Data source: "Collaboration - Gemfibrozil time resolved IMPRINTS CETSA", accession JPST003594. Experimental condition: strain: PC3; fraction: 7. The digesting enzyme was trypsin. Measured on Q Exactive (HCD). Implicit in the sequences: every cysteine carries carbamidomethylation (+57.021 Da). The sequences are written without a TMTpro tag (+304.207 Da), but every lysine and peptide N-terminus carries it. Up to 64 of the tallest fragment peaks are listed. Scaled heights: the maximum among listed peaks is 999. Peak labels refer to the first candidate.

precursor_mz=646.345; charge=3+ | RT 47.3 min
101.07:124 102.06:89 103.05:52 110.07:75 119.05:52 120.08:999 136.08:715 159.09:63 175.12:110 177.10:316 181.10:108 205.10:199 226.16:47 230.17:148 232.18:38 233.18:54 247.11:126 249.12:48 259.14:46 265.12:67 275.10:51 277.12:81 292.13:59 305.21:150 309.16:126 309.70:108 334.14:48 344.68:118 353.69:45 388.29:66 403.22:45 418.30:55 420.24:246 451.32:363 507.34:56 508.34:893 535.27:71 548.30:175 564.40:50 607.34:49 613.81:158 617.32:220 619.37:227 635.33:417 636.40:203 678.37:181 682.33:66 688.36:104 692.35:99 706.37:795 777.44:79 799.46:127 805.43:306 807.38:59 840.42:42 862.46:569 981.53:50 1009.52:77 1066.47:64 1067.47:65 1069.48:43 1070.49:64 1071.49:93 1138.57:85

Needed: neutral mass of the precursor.
Neutral mass: 1936.013 Da; formula: (m/z − 1.00728) × 3.

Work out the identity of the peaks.
101.07 [imm Q] | 102.06 [imm E] | 120.08 [imm F] | 136.08 [imm Y] | 177.10 [int(GF-CO)] | 205.10 [int(GF)] | 226.16 [y1++] | 249.12 [int(FE-CO)] | 277.12 [int(FE)] | 292.13 [int(YQ)] | 305.21 [tag ion] | 334.14 [int(GFE)] | 420.24 [b1+] | 451.32 [y1+] | 508.34 [y2+] | 548.30 [b2+] | 607.34 [a3+] | 617.32 [b3-H2O+] | 619.37 [y3-NH3+] | 635.33 [b3+] | 636.40 [y3+] | 678.37 [a4+] | 688.36 [b4-H2O+] | 706.37 [b4+] | 777.44 [a5+] | 799.46 [y4+] | 805.43 [b5+] | 862.46 [b6+] | 981.53 [a7+] | 1009.52 [b7+] | 1138.57 [b8+]

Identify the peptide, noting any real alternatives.
1. DQSAVGFEYQGK | very high

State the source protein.
Src substrate cortactin (CTTN, Q14247), residues 133 to 144.

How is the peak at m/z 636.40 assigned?
The signal at m/z 636.40 is annotated y3+: the last 3 residues (QGK), charge 1+.

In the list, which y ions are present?
y1, y2, y3 and y4.

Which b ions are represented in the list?
b1, b2, b3, b4, b5, b6, b7 and b8.